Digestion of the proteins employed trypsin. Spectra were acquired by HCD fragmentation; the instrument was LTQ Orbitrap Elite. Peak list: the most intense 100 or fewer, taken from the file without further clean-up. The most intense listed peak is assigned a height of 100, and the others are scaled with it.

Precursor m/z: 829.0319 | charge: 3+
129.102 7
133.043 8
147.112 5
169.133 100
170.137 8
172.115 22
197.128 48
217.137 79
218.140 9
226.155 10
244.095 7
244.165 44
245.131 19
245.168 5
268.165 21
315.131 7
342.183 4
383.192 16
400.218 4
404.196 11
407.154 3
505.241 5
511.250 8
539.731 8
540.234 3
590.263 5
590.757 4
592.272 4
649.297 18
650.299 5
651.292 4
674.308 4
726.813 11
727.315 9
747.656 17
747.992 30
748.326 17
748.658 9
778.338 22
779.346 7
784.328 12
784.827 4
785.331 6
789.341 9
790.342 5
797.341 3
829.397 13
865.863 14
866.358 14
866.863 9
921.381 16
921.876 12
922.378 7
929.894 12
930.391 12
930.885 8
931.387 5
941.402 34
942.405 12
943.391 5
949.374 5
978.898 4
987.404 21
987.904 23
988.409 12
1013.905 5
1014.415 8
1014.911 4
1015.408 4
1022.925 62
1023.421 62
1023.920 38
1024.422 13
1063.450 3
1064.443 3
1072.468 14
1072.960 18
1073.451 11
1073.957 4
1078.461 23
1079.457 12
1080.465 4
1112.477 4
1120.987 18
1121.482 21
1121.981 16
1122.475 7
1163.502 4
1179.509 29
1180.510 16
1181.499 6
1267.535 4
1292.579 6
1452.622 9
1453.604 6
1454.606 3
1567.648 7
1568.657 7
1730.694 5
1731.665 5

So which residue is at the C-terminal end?
Lysine, symbol K.

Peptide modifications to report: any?
Yes, as follows: carbamidomethylation on C10 and carbamidomethylation on C19.

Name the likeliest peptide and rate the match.
MLPVADQYDC[Carbamidomethyl]ITHYEGSTC[Carbamidomethyl]PK - 0.99

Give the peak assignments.
169.133 (int. PV-CO); 217.137 (a2); 1023.421 (y17++ 13C); 1022.925 (y17++); 197.128 (int. PV); 244.165 (y2); 1023.920 (y17++ 13C2); 941.402 (y8); 747.992 (y19+++ 13C); 1179.509 (y10); 1078.461 (y9); 987.904 (y16++ 13C); 778.338 (y7); 1121.482 (y19++ 13C); 268.165 (int. PVA); 987.404 (y16++); 245.131 (b2); 1120.987 (y19++); 649.297 (y6); 748.326 (y19+++ 13C2); 747.656 (y19+++); 383.192 (int. PVAD); 1121.981 (y19++ 13C2); 921.381 (y15-NH3++); 1180.510 (y10 13C); 866.358 (y14++ 13C); 865.863 (y14++); 1072.468 (y18++); 1024.422 (y17++ 13C3); 921.876 (y15-NH3++ 13C); 942.405 (y8 13C); 988.409 (y16++ 13C2); 1079.457 (y9 13C); 929.894 (y15++); 930.391 (y15++ 13C); 784.328 (y13++); 726.813 (y12++); 404.196 (y3); 226.155 (y2-H2O); 866.863 (y14++ 13C2); 748.658 (y19+++ 13C3); 727.315 (y12++ 13C); 218.140 (a2 13C); 1452.622 (y12); 170.137 (int. PV-CO 13C); 511.250 (int. PVADQ); 1014.415 (y17-NH3++); 539.731 (y9++); 930.885 (y15++ 13C2); 133.043 (immonium C(cam)); 244.095 (int. DQ); 779.346 (y7 13C); 129.102 (y1-H2O); 1122.475 (y19++ 13C3); 922.378 (y15-NH3++ 13C2); 1568.657 (y13 13C); 1567.648 (y13); 315.131 (int. ADQ); 785.331 (y13++ 13C2); 1292.579 (y11); 1013.905 (y17-H2O++); 147.112 (y1); 650.299 (y6 13C); 245.168 (y2 13C); 931.387 (y15++ 13C3); 590.263 (y10++); 505.241 (y4); 1730.694 (y14); 592.272 (y5); 674.308 (int. PVADQY); 784.827 (y13++ 13C); 1080.465 (y9 13C2); 342.183 (b3); 1014.911 (y17-NH3++ 13C); 978.898 (y16-NH3++); 1015.408 (y17-NH3++ 13C2); 1063.450 (y18-H2O++); 540.234 (y9++ 13C); 407.154 (int. DQY)